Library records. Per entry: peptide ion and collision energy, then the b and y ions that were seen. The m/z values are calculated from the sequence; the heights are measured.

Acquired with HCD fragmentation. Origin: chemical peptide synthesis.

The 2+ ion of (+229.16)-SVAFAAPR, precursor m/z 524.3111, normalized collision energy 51
(487.308 100.0) b3
(634.376 48.0) b4
(416.271 44.0) b2
(317.202 39.0) b1
(175.119 31.0) y1
(272.172 20.0) y2
(705.413 11.0) b5
(343.209 5.0) y3
(414.246 5.0) y4
(632.352 4.0) y6
(561.314 3.0) y5
(731.420 2.0) y7
(281.161 1.0) y5++

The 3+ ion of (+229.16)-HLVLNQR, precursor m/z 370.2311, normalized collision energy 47
(367.229 100.0) b1
(175.119 30.0) y1
(480.313 13.0) b2
(417.220 12.0) y3
(530.305 10.0) y4
(184.118 8.0) b1++
(303.178 5.0) y2
(629.373 1.0) y5

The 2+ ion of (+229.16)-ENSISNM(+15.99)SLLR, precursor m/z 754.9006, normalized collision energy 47
(175.119 100.0) y1
(560.288 70.0) b3
(473.256 51.0) b2
(359.213 47.0) b1
(673.372 33.0) b4
(401.287 32.0) y3
(760.404 25.0) b5
(874.447 24.0) b6
(488.319 23.0) y4
(288.203 11.0) y2

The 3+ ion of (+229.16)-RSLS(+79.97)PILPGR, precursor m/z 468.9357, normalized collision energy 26
(652.414 100.0) y6
(442.277 93.0) y4
(329.193 22.0) y3
(377.197 17.0) b4++
(326.711 14.0) y6++
(293.697 10.0) b3++
(237.155 9.0) b2++
(482.265 9.0) b6++
(175.119 8.0) y1
(538.807 8.0) b7++
(555.361 4.0) y5
(165.100 2.0) y3++
(193.639 2.0) b1++
(615.844 2.0) b9++
(232.140 1.0) y2

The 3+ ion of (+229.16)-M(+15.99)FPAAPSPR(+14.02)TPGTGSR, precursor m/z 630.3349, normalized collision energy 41
(574.294 100.0) y6
(175.119 63.0) y1
(683.365 61.0) y14++
(675.342 43.0) y7
(756.900 38.0) y15++
(524.274 36.0) b2
(471.759 29.0) y9++
(377.206 27.0) b1
(563.802 27.0) y11++
(599.320 20.0) y12++
(692.364 19.0) b4
(763.401 19.0) b5
(287.651 12.0) y6++
(319.172 12.0) y3
(477.242 11.0) y5
(634.839 10.0) y13++
(735.392 9.0) b12++
(338.175 6.0) y7++
(420.220 6.0) y4
(814.427 6.0) b14++
(262.151 5.0) y2
(515.275 4.0) y10++
(947.486 3.0) b7

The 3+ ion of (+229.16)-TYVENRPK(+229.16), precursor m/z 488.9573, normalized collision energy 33
(372.240 100.0) y4++
(473.328 66.0) y2
(722.392 39.0) b4
(496.772 29.0) b6++
(593.350 22.0) b3
(494.281 19.0) b2
(376.276 16.0) y1
(237.168 10.0) y2++
(567.827 9.0) y7++
(331.218 6.0) b1
(486.295 4.0) y6++
(545.298 4.0) b7++
(836.435 4.0) b5
(315.218 2.0) y3++
(436.761 1.0) y5++
(872.515 1.0) y5

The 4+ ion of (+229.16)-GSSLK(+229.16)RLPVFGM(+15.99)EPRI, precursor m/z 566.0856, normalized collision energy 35
(385.256 100.0) y3
(626.362 35.0) b13+++
(363.238 15.0) b6+++
(534.336 15.0) b11+++
(466.302 10.0) b5++
(515.329 10.0) b10+++
(583.348 10.0) b12+++
(461.256 5.0) b3
(514.298 5.0) y4

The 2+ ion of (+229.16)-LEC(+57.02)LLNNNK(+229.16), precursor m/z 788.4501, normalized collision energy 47
(472.297 100.0) b2
(632.328 91.0) b3
(343.254 76.0) b1
(376.276 34.0) y1
(745.412 29.0) b4
(490.319 19.0) y2
(718.405 16.0) y4
(858.496 10.0) b5
(831.489 6.0) y5
(972.539 5.0) b6
(944.573 2.0) y6
(1086.582 2.0) b7

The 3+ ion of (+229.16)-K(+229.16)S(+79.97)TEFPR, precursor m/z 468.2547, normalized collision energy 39
(175.119 100.0) y1
(419.240 73.0) y3
(272.172 45.0) y2
(294.218 44.0) b1++
(492.762 27.0) b4++
(649.330 26.0) y5
(548.283 14.0) y4
(377.717 10.0) b2++

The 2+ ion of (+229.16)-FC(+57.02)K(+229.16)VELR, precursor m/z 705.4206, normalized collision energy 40
(288.203 100.0) y2
(175.119 64.0) y1
(561.823 31.0) b5++
(1122.638 29.0) b5
(894.527 18.0) b3
(377.239 17.0) b1
(1033.603 16.0) y6
(618.365 12.0) b6++
(993.596 12.0) b4
(497.301 10.0) b4++
(537.269 10.0) b2
(417.246 6.0) y3
(516.314 4.0) y4

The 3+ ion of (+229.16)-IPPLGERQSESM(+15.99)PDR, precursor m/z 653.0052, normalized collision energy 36
(343.254 100.0) b1
(175.119 73.5) y1
(807.881 30.9) y14++
(712.391 13.2) b11++
(668.875 11.8) b10++
(387.199 10.3) y3
(496.808 8.8) b7++
(650.444 8.8) b4
(836.508 7.4) b6
(440.307 5.9) b2
(707.465 5.9) b5
(785.908 5.9) b12++
(891.948 5.9) b14++
(621.266 4.4) y5
(759.354 4.4) y13++
(561.254 2.9) y9++
(604.353 2.9) b9++
(837.341 2.9) y7
(965.399 2.9) y8
(560.837 1.5) b8++
(750.309 1.5) y6

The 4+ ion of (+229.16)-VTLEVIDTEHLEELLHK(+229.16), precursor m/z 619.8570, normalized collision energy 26
(796.928 100.0) y11++
(771.481 69.0) b5
(672.413 57.0) b4
(257.171 50.0) y2++
(926.001 49.0) b14++
(624.369 46.0) y8++
(869.459 44.0) b13++
(853.470 40.0) y12++
(513.335 39.0) y2
(569.316 35.0) y12+++
(493.279 32.0) y10+++
(739.414 31.0) y10++
(376.276 25.0) y1
(602.338 23.0) y13+++
(982.543 22.0) b15++
(555.840 21.0) y7++
(688.890 21.0) y9++
(416.582 20.0) y8+++
(531.621 18.0) y11+++
(370.255 16.0) y4++
(701.051 15.0) b16+++
(740.416 15.0) b11++
(683.874 13.0) b10++
(999.592 12.0) b7
(313.713 10.0) y3++
(543.370 10.0) b3
(804.938 10.0) b12++
(499.298 9.0) y6++
(884.565 8.0) b6
(434.776 7.0) y5++
(903.004 6.0) y13++
(626.419 5.0) y3
(1229.683 5.0) b9
(430.286 3.0) b2
(459.596 3.0) y9+++
(645.353 3.0) y14+++
(329.239 2.0) b1
(716.730 2.0) y16+++
(1100.640 2.0) b8
(997.588 1.0) y6

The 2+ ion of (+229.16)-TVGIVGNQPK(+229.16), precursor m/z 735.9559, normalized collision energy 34
(473.328 100.0) y2
(600.392 56.0) b4
(772.451 52.0) y5
(998.583 44.0) b8
(331.218 40.0) b1
(871.520 38.0) y6
(487.308 35.0) b3
(699.460 34.0) b5
(1041.625 33.0) y8
(430.286 30.0) b2
(1140.694 21.0) y9
(870.525 20.0) b7
(601.387 13.0) y3
(756.482 12.0) b6
(376.276 10.0) y1
(715.430 9.0) y4
(984.604 9.0) y7

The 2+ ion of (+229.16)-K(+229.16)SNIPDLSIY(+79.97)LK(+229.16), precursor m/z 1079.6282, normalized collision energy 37
(376.276 100.0) y1
(901.587 77.0) b4
(788.503 76.0) b3
(1113.667 57.0) b6
(587.428 49.0) b1
(1257.669 47.0) y8
(1045.590 36.0) y6
(489.360 32.0) y2
(732.389 27.0) y3
(657.395 17.0) b8++
(932.506 15.0) y5
(674.460 14.0) b2
(835.452 14.0) b10++
(1226.751 12.0) b7
(1313.783 12.0) b8
(845.474 11.0) y4
(1426.867 11.0) b9
(713.937 8.0) b9++
(1370.753 8.0) y9